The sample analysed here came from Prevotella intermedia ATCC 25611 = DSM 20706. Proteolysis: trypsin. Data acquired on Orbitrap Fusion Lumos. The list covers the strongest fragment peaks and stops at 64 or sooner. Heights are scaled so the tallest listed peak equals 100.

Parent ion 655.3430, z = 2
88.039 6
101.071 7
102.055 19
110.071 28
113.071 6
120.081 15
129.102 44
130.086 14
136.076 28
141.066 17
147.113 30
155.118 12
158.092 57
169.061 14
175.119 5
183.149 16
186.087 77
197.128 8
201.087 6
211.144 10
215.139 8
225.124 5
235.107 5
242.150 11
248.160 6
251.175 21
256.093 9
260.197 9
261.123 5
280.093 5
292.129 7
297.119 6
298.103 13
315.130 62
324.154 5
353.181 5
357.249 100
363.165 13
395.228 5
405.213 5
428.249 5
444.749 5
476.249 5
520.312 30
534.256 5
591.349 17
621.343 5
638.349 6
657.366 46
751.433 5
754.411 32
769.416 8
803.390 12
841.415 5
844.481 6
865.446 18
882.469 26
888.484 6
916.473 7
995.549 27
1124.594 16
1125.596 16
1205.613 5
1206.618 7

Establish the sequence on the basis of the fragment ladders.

The precursor m/z of 655.3430 at charge 2+ translates to a neutral mass of 1308.671 Da.

In the y series, reading runs from the C-terminus and begins at water plus a proton (19.018):
y1 147.113: +128.095 = K
y2 260.197: +113.084 = L/I
y3 357.249: +97.052 = P
y4 520.312: +163.063 = Y
y5 591.349: +71.037 = A
y6 754.411: +163.062 = Y
y7 882.469: +128.058 = Q
y8 995.549: +113.080 = L/I
y9 1124.594: +129.045 = E
Between the last y ion and the whole peptide (MH+): 185.08 = tentatively A + N, or G + Q, order unknown

The b ions, taken from the N-terminus, build up from a proton (1.007):
b2 186.087: +185.080 = tentatively A + N, or G + Q, order unknown
b3 315.130: +129.043 = E

These steps get as far as [185.080 Da]ELQYAYPLK, leaving the gaps open. I and L are not distinguished.

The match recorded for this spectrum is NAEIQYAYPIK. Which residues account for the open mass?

185.080 = NA (calculated 185.080)
Total: 1308.671 Da calculated, 1308.671 Da from the precursor.

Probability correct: 99%
Ion assignments:
- 101.071: Imm-Q
- 102.055: Imm-E
- 129.102: y_1-H2O+
- 130.086: y_1-NH3+
- 136.076: Imm-Y
- 147.113: y_1+
- 158.092: a_2+
- 169.061: b_2-NH3+
- 183.149: int PI-CO
- 186.087: b_2+
- 201.087: int AE
- 211.144: int PI
- 235.107: int YA
- 242.150: int IQ
- 260.197: y_2+
- 261.123: int YP
- 292.129: int QY
- 297.119: b_3-H2O+
- 298.103: b_3-NH3+
- 315.130: b_3+
- 357.249: y_3+
- 363.165: int QYA
- 405.213: int IQY
- 476.249: int IQYA
- 520.312: y_4+
- 534.256: int EIQY
- 591.349: y_5+
- 754.411: y_6+
- 865.446: y_7-NH3+
- 882.469: y_7+
- 995.549: y_8+
- 1124.594: y_9+
- 1125.596: y_9+ iso1